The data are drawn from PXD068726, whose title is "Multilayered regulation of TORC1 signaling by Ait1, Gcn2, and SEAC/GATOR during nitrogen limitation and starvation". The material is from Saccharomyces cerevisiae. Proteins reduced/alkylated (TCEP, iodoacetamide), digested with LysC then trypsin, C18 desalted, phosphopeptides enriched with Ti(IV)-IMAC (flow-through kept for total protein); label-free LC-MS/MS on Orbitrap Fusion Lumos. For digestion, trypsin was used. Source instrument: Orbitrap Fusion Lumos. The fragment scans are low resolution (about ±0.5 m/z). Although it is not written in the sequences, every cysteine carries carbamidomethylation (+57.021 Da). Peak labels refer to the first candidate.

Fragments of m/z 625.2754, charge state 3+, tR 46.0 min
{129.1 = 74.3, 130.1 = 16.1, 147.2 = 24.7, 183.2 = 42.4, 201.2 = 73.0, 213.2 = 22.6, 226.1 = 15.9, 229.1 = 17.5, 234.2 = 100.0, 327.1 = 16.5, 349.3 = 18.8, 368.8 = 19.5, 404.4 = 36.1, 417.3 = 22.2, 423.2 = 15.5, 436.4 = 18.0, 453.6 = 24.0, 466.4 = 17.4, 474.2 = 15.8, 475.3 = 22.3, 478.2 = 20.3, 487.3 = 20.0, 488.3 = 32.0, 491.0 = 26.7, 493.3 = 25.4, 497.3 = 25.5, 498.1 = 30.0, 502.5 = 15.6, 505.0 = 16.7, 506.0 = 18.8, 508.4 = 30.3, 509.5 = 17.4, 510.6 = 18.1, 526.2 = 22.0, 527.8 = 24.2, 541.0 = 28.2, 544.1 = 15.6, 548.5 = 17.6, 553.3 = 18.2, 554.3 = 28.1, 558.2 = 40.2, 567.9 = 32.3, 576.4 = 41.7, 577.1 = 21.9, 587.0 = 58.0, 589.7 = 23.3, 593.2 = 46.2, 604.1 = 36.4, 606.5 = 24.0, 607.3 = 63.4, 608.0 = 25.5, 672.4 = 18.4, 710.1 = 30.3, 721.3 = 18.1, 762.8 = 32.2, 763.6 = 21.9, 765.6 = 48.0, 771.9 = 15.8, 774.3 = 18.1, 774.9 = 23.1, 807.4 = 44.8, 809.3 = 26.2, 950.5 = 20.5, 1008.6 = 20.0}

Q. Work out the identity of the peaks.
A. {"147.2": "y1 +K", "234.2": "y2 +S", "349.3": "y3 +D", "593.2": "y5 +ED", "721.3": "y6 +K", "475.3": "y8²⁺ +EV", "604.1": "y10²⁺ +KE", "229.1": "b2 +EV", "527.8": "b8²⁺", "129.1": "y1-H2O", "710.1": "y12-H3PO4²⁺", "771.9": "b13-H3PO4²⁺", "201.2": "a2"}

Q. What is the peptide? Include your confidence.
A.
* EVET[Phospho]EKEEVKEDDSK, firm, 99%

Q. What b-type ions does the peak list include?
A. b2 and b8.

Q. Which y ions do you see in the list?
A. y1, y2, y3, y5, y6, y8 and y10.

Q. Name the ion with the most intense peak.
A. The peak at m/z 234.2 is assigned to y2, which represents the last 2 residues (SK), charge 1+.